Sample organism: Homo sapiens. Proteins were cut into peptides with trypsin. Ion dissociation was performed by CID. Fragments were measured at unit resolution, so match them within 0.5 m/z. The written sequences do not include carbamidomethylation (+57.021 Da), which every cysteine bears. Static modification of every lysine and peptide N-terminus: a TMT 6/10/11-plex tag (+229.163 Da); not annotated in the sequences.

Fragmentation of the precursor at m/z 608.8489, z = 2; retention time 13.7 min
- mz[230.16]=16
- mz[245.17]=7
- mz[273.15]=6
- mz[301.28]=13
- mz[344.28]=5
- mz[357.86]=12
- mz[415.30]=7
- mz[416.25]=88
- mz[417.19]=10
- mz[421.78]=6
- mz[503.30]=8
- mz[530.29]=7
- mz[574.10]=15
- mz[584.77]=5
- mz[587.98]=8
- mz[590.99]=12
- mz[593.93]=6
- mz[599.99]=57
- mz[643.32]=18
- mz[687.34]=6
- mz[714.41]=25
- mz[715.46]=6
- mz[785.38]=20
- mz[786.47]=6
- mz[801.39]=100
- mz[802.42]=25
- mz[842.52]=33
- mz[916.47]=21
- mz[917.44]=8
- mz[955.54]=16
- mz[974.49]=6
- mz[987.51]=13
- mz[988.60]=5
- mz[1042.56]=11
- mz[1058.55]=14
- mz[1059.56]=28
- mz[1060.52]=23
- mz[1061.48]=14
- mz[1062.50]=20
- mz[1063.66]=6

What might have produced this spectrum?
1) ADGGLAAGLSR: firm, 99%

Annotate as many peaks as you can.
801.39 is y9, 416.25 is b2, 599.99 is precursor-18^2, 842.52 is b8, 714.41 is b6, 802.42 is y9+i, 916.47 is y10, 785.38 is b7, 643.32 is b5, 955.54 is b9, 301.28 is b1, 1042.56 is b10, 417.19 is b2+i, 917.44 is y10+i, 503.30 is y5, 415.30 is y4-17, 530.29 is b4, 245.17 is y2-17, 715.46 is b6+i, 273.15 is a1, 687.34 is y7, 786.47 is b7+i, 344.28 is y7^2

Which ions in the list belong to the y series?
y5, y7, y9 and y10.